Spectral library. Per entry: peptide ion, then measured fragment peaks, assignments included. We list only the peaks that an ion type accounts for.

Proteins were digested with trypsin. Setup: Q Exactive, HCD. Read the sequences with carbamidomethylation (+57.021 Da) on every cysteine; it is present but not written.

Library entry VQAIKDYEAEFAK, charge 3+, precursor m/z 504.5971
972.430;100% = y8+
550.764;80% = y9++
698.347;58% = y12-NH3++
565.298;55% = y5+
857.402;44% = y7+
1100.524;42% = y9+
642.825;41% = y11++
365.220;35% = y3+
676.324;19% = y6-H2O+
Probability correct: 99%